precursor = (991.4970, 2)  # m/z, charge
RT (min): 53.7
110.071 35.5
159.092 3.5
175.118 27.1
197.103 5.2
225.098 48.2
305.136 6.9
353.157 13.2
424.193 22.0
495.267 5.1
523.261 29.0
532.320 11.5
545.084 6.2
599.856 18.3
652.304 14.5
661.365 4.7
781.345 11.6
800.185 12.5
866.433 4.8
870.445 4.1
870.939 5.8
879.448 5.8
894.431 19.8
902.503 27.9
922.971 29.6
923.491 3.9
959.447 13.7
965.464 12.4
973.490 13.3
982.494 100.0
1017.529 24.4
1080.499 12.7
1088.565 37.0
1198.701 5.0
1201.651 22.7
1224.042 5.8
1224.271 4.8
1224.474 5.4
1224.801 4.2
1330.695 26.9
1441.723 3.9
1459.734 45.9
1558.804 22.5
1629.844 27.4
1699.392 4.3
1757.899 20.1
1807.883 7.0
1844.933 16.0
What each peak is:
- y(1) +R, 175.12
- y(4) +QTK, 532.32
- y(5) +E, 661.37
- y(7) +QL, 902.50
- y(8) +D, 1017.53
- y(9) +A, 1088.57
- y(10) +L, 1201.65
- y(11) +E, 1330.70
- y(12) +E, 1459.73
- y(13) +V, 1558.80
- y(14) +A, 1629.84
- y(15) +Q, 1757.90
- y(15)^2, 879.45
- y(16) +S, 1844.93
- y(16)^2, 922.97
- b(2) +HS, 225.10
- b(3) +Q, 353.16
- b(4) +A, 424.19
- b(5) +V, 523.26
- b(6) +E, 652.30
- b(7) +E, 781.35
- b(8) +L, 894.43
- b(9) +A, 965.46
- b(10) +D, 1080.50
- b(16), 1807.88
- y(12)-H2O, 1441.72
- y(15)-H2O^2, 870.45
- y(15)-NH3^2, 870.94
- a(2), 197.10
- a(5), 495.27
- a(8), 866.43
- p-H2O^2, 982.49
- immonium H, 110.07
Proposed peptide: HSQAVEELADQLEQTKR
Assignment confidence: confident
Other possibilities: none found
Mass error: -3.5 ppm
Backbone bonds with an ion: 13 of 16
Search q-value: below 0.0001
Residues whose order the peaks leave open: Q11-L12, Q14-K16

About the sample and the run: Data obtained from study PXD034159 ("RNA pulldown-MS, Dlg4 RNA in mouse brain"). The origin of the sample is Mus musculus. The sample: material: brain lysate; extract: RNA pulldown eluate (biotin elution). The protease here was trypsin. Instrument: Q Exactive HF.